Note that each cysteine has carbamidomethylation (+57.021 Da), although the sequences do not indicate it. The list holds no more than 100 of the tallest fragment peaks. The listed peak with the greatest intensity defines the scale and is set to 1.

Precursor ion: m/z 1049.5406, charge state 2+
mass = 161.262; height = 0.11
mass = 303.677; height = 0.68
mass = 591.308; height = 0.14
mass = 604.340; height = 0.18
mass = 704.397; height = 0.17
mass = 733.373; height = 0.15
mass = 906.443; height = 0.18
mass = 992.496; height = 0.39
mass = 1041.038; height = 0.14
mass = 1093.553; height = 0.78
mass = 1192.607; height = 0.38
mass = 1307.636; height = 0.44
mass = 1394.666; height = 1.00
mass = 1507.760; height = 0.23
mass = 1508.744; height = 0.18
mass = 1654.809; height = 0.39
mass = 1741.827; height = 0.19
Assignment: IDKSFLSDVTTSAEGASLTR
Reliability: 99%
Modified residues: none; Explained intensity: 83%; Cleavages seen: 10 of 19; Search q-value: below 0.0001; Residues whose order the peaks leave open: I1-K3, T11-A13, G15-R20
Ion assignments: {"b(5)": 591.308, "y(6)": 604.340, "b(6)": 704.397, "y(7)": 733.373, "b(8)": 906.443, "y(10)": 992.496, "precursor-NH3^2": 1041.038, "y(11)": 1093.553, "y(12)": 1192.607, "y(13)": 1307.636, "y(14)": 1394.666, "y(15)": 1507.760, "y(16)": 1654.809, "y(17)": 1741.827}

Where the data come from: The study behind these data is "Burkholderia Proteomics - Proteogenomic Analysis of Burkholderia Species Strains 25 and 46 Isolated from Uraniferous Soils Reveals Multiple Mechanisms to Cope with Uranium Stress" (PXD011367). The sample comes from Burkholderia sp. H5.7(2011). Sample conditions: strain: SRS-46; genome: SAMN08567954; material: cells; treatment: uranyl nitrate; dose: 1000 µM uranium; time: 1 day; medium: 4 M medium with 0.04% yeast extract. The proteins were cleaved with trypsin. Spectra from Q Exactive.